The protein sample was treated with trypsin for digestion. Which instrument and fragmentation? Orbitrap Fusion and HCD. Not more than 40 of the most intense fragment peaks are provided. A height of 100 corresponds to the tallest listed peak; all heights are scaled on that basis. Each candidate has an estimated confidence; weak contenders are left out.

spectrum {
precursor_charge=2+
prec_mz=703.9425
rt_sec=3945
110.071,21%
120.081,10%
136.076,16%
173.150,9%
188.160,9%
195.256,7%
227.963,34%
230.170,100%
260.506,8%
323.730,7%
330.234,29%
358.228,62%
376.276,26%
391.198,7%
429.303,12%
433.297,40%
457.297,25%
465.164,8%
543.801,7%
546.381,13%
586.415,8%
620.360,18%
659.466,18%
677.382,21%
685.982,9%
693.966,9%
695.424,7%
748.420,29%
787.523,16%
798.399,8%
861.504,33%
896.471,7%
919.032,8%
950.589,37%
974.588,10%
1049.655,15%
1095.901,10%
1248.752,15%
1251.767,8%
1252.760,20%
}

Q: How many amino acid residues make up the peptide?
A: Its length is 9 residues.

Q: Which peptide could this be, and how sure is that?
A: [TMT6plex]-QVYGALIGK[TMT6plex], almost certain

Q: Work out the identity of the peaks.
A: 230.170 -> intact tag, 358.228 -> b1, 433.297 -> y2, 950.589 -> y7, 861.504 -> b6, 330.234 -> y4 2+, 748.420 -> b5, 376.276 -> y1, 457.297 -> b2, 677.382 -> b4, 620.360 -> b3, 659.466 -> y4, 787.523 -> y6, 136.076 -> imm Y, 1049.655 -> y8, 546.381 -> y3, 429.303 -> a2, 974.588 -> b7, 391.198 -> VYGA internal, 695.424 -> parent-NH3 2+

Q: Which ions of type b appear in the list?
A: b1, b2, b3, b4, b5, b6 and b7.